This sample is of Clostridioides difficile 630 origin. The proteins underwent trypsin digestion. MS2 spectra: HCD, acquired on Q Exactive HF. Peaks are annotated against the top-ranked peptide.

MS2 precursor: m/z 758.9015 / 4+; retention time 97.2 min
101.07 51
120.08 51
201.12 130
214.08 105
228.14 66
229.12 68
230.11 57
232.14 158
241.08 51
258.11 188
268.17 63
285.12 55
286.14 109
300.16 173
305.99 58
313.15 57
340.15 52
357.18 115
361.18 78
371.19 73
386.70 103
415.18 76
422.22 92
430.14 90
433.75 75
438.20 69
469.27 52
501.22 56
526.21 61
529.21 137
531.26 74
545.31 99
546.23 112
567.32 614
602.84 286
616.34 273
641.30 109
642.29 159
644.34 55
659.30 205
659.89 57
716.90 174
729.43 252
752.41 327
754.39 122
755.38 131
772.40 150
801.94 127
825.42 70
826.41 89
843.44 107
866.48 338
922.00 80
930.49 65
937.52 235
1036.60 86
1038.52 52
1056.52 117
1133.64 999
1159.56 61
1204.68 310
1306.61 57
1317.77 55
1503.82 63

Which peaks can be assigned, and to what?
y2: 232.14
y3: 361.18
y5: 545.31
y6: 616.34
y7: 729.43
y8: 866.48
y8(2+): 433.75
y9: 937.52
y9(2+): 469.27
y10: 1036.60
y11: 1133.64
y11(2+): 567.32
y12: 1204.68
y12(2+): 602.84
y13: 1317.77
y14(2+): 716.90
y15: 1503.82
y15(2+): 752.41
y16(2+): 801.94
y23(3+): 754.39
b2: 230.11
b5: 546.23
b7: 772.40
b8: 843.44
b9: 930.49
y6-17(2+): 300.16
y18-17(2+): 922.00
b4-17: 430.14
b5-17: 529.21
b6-18: 641.30
b6-17: 642.29
b7-17: 755.38
b8-18: 825.42
b8-17: 826.41
b11-18: 1056.52
a1: 101.07
internal-EV-28: 201.12
internal-VQ: 228.14
internal-EV: 229.12
internal-QE: 258.11
internal-APV: 268.17
internal-VAD: 286.14
internal-VQE: 357.18
internal-ADIA: 371.19
internal-EVAD: 415.18

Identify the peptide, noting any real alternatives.
QTGC(cam)VLLASGSVQEVADIAPVAHLAAIEGR
Conf.: firm

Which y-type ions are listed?
y2, y3, y5, y6, y7, y8, y9, y10, y11, y12, y13, y14, y15, y16 and y23.

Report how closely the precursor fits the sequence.
Since the calculated m/z is 758.9013, the error works out to +0.3 ppm.

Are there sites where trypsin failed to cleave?
Count: 0.